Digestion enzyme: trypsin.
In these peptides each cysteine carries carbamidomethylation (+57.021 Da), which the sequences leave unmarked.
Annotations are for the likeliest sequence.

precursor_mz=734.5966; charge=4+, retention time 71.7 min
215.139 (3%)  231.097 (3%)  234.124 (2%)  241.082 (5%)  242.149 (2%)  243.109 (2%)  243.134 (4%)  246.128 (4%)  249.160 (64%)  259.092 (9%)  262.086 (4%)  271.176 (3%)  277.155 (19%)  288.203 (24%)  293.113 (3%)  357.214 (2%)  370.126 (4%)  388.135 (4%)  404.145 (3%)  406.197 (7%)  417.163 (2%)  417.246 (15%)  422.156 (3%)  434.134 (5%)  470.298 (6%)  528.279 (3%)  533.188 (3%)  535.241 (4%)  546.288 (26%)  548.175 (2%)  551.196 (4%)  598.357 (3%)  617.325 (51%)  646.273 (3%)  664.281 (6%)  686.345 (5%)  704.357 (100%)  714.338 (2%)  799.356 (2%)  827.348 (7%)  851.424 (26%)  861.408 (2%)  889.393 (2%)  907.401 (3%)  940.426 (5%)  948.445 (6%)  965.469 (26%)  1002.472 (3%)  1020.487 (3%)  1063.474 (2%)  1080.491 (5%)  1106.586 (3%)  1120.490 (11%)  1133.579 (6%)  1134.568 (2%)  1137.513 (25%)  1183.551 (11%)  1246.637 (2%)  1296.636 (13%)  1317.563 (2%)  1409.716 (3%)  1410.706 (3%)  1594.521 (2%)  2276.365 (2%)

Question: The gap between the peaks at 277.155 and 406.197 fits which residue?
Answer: The interval measures 129.042 and matches glutamate (E), residue mass 129.043.

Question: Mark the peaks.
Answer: y2 +IR (288.203); y3 +E (417.246); y4 +E (546.288); y5 +A (617.325); y6 +S (704.357); y7 +F (851.424); y8 +N (965.469); y9 +D (1080.491); y10 +G (1137.513); b2 +YL (277.155); b3 +E (406.197); b4 +E (535.241); b5 +E (664.281); b6 +Y (827.348); b7 +I (940.426); b9 +KD (1183.551); b10 +L (1296.636); b11 +L (1409.716); y2-NH3 (271.176); y4-H2O (528.279); y6-H2O (686.345); y8-NH3 (948.445); y9-NH3 (1063.474); y10-NH3 (1120.490); b5-H2O (646.273); a2 (249.160); a6 (799.356); LE-CO internal (215.139); EE-CO internal (231.097); EE-H2O internal (241.082); LQ internal (242.149); QN internal (243.109); LE internal (243.134); EE internal (259.092); NM[+15.9949] internal (262.086); EY internal (293.113); IKD internal (357.214); EEE-H2O internal (370.126); EEE internal (388.135); EEY-H2O internal (404.145); SAEE internal (417.163); EEY internal (422.156); NM[+15.9949]GD internal (434.134); IKDL internal (470.298); EEEY internal (551.196)

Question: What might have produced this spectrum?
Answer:
- YLEEEYIKDLLQNM[+15.9949]GDNFSAEEIR [0.99]

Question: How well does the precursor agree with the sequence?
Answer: Expected m/z 734.5971; deviation -0.7 ppm.

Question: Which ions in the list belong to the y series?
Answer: y2, y3, y4, y5, y6, y7, y8, y9 and y10.

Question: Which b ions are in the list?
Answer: b2, b3, b4, b5, b6, b7, b9, b10 and b11.